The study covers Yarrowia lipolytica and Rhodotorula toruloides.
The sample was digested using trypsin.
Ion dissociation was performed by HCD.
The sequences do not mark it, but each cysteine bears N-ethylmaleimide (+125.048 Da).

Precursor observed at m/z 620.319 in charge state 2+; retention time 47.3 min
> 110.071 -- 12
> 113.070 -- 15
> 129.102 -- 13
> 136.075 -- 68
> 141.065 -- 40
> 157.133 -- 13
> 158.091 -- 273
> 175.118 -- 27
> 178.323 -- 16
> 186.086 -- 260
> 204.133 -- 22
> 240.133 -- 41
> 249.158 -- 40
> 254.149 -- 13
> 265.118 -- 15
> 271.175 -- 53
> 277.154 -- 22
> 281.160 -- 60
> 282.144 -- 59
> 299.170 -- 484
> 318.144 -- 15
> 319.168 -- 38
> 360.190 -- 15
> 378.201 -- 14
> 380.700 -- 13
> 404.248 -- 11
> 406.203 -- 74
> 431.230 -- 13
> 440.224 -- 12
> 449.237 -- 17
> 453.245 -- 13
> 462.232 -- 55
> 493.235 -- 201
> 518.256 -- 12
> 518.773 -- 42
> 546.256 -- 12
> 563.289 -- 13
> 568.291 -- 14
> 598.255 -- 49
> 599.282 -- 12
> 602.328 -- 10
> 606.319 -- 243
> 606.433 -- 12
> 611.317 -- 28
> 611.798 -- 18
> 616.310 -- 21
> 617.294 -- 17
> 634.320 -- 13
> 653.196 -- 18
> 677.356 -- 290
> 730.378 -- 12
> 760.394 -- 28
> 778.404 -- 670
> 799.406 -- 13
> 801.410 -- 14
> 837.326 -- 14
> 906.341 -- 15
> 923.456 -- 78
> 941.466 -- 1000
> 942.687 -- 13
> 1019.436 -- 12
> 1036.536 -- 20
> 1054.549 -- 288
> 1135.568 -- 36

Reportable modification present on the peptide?
Nope.

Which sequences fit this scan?
NALYTALSSGSR
Chance of being right: 99%

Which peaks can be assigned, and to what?
136.075 is immonium Y, 158.091 is a(2), 175.118 is y(1), 186.086 is b(2), 249.158 is int LY-CO, 265.118 is int YT, 271.175 is a(3), 277.154 is int LY, 281.160 is b(3)-H2O, 282.144 is b(3)-NH3, 299.170 is b(3), 319.168 is y(3), 360.190 is int LYT-H2O, 378.201 is int LYT, 380.700 is y(8)-H2O 2+, 406.203 is y(4), 449.237 is int ALYT, 462.232 is b(4), 493.235 is y(5), 518.773 is y(10)-H2O 2+, 546.256 is b(5)-NH3, 606.319 is y(6), 611.317 is parent-H2O 2+, 611.798 is parent-NH3 2+, 616.310 is b(6)-H2O, 617.294 is b(6)-NH3, 634.320 is b(6), 677.356 is y(7), 730.378 is b(7)-NH3, 760.394 is y(8)-H2O, 778.404 is y(8), 923.456 is y(9)-H2O, 941.466 is y(9), 1036.536 is y(10)-H2O, 1054.549 is y(10)